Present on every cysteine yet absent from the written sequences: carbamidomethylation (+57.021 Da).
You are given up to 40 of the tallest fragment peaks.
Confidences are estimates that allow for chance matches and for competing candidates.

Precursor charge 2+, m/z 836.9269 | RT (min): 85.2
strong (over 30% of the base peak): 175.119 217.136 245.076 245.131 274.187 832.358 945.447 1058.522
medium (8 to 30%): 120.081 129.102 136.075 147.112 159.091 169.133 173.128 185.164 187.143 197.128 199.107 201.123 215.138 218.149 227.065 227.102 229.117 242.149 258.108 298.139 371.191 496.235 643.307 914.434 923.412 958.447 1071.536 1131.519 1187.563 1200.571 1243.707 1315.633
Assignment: LMLQEILPCEGDVR
Chance of being right: 0.90
Could also be: n/a
PTMs: only the fixed ones
Formula: C71H121N19O23S2
Monoisotopic mass: 1671.8324 Da
Intensity explained: 47%
Bonds covered: 8 of 13
Taxon: Phaeocystis antarctica
Order taken from the database: L1-M2, P8-D12
What each peak is:
832.358 → y7
274.187 → y2
945.447 → y8
175.119 → y1
1058.522 → y9
245.131 → b2
217.136 → a2
1187.563 → y10
242.149 → int LQ
371.191 → int LQE
258.108 → int QE
1315.633 → y11
Likely also present: EDVEEIDSLFYDAK, 2+, precursor 836.88. Ions: y1 147.112, y2 218.149, b2 245.076, y4 496.235, y5 643.307, y8 958.447, y9 1071.536, y10 1200.571

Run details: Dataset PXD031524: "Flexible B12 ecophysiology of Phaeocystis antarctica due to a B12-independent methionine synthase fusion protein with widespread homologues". Sample from Phaeocystis antarctica. The protease here was trypsin. Instrument: Q Exactive.